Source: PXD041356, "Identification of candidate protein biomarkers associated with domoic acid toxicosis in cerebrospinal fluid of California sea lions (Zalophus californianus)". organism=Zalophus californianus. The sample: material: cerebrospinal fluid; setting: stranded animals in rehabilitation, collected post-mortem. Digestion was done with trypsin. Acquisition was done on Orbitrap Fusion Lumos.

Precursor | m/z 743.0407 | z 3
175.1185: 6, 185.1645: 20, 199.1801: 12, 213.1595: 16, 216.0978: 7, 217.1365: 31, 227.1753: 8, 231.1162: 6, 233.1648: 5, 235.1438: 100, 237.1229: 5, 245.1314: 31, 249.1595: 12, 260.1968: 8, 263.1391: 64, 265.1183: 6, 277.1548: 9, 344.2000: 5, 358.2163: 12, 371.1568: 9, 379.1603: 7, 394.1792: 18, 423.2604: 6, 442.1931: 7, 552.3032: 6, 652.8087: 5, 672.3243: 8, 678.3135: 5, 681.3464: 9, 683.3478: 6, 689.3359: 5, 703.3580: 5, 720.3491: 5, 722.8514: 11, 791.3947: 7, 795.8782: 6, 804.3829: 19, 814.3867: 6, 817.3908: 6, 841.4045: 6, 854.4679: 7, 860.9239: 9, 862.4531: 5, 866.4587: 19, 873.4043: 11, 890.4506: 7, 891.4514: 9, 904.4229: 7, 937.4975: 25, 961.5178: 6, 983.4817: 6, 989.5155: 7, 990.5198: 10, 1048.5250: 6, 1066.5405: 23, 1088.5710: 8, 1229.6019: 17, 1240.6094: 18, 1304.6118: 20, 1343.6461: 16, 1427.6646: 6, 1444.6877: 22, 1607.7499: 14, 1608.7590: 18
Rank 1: YVMLIYTNYEAGKEEYLK
Probability: 99%
PTMs: none | Elemental formula: C104H155N21O31S | Explained intensity: 66% | Bonds covered: 14 of 17
Fragment annotation: {"a2": 235.1438, "b2": 263.1391, "b2-H2O": 245.1314, "y8": 937.4975, "y9": 1066.5405, "y12": 1444.6877, "y13++": 804.3829, "y7": 866.4587, "y13 13C": 1608.7590, "b3": 394.1792, "y10": 1229.6019, "y11": 1343.6461, "y13": 1607.7499, "internal MLI": 358.2163, "internal LI-CO": 199.1801, "internal IY-CO": 249.1595, "y12++": 722.8514, "y14++": 860.9239, "internal IY": 277.1548, "y5": 681.3464, "y11++": 672.3243, "internal LI": 227.1753, "y2": 260.1968, "internal TN": 216.0978, "internal YTN": 379.1603, "internal YT": 265.1183, "y12-NH3": 1427.6646, "y3": 423.2604, "y4": 552.3032, "internal VM": 231.1162, "y9-H2O": 1048.5250, "internal VML": 344.2000, "internal YT-CO": 237.1229}